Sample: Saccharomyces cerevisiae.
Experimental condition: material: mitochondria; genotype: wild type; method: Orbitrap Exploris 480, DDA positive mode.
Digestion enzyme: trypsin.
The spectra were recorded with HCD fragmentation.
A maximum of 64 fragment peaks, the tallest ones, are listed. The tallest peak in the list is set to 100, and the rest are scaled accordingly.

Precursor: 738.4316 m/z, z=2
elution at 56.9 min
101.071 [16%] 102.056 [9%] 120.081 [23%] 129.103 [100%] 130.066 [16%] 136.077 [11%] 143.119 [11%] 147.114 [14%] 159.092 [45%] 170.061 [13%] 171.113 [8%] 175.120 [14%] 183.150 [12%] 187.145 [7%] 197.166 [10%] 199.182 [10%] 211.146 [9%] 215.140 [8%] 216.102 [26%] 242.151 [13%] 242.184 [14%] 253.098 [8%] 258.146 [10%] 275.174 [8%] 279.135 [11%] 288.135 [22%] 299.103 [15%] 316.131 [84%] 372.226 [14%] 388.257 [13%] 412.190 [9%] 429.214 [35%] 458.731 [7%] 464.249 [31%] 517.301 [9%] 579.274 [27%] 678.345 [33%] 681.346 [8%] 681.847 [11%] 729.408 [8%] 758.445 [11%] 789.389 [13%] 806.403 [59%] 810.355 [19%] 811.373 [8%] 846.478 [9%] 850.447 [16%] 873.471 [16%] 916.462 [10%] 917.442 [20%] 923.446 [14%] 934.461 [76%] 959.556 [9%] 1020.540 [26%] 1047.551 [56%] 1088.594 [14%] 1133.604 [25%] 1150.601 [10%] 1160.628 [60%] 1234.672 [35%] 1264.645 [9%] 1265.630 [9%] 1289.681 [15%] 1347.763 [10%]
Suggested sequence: KLTLFDQLELQK - 99%
Modifications: none
Chemical formula: C68H114N16O20
Monoisotopic mass: 1474.8395 Da
Precursor error: +6.2 ppm
Intensity explained: 29%
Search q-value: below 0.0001
Taxon: Saccharomyces cerevisiae
Observed mass: 1474.849 Da
Identified fragments:
y1: 147.114
y2: 275.174
y3: 388.257
y4: 517.301
y6: 758.445
y7: 873.471
y8: 1020.540
y9: 1133.604
y10: 1234.672
y11: 1347.763
b2: 242.184
b7: 846.478
b8: 959.556
b9: 1088.594
y1-H2O: 129.103
y2-NH3: 258.146
precursor-H2O++: 729.408
Imm-Q: 101.071
Imm-E: 102.056
Imm-F: 120.081
Likely also present: WELLQQVDTSTR, charge 2, m/z 738.38; its peaks: y1 175.120, b2 316.131, b3 429.214, y4 464.249, y5 579.274, y6 678.345, y7 806.403, y8 934.461, y9 1047.551, y10 1160.628, y11 1289.681